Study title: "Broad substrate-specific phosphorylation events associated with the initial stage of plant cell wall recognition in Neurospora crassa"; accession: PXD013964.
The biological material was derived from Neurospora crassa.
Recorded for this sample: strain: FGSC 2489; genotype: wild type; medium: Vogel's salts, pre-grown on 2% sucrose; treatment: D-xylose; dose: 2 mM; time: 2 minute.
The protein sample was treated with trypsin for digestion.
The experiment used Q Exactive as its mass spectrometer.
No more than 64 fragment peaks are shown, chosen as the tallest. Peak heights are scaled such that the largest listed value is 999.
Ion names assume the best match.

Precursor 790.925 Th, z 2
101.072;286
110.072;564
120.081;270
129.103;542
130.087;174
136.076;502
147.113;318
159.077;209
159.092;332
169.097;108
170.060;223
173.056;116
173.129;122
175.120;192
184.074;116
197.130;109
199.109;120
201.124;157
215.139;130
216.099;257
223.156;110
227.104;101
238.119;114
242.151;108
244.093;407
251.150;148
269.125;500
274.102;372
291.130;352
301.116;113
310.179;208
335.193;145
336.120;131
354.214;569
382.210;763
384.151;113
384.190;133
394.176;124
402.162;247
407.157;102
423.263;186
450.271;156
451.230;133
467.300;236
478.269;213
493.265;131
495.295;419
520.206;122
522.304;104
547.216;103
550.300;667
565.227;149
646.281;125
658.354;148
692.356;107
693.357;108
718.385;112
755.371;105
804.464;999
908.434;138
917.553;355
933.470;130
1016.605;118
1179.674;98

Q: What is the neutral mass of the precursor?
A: The m/z less the proton mass (1.00728), all multiplied by 2, is 1579.835 Da.

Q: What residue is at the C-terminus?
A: K, that is, lysine.

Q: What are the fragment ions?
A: 147.11 y1, 310.18 y2, 423.26 y3, 804.46 y7, 917.55 y8, 1016.61 y9, 1179.67 y10, 159.08 b2, 274.10 b3, 402.16 b4, 565.23 b5, 129.10 y1-H2O, 130.09 y1-NH3, 384.15 b4-H2O, 547.22 b5-H2O, 646.28 b6-H2O, 269.13 int. PGN, 301.12 int. GDQ, 382.21 int. IPGN, 407.16 int. DQY, 495.30 int. PGNII, 658.35 int. PGNIIY, 101.07 immonium Q, 136.08 immonium Y

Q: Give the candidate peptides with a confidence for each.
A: TGDQYVIPGNIIYK (fairly high, 90%)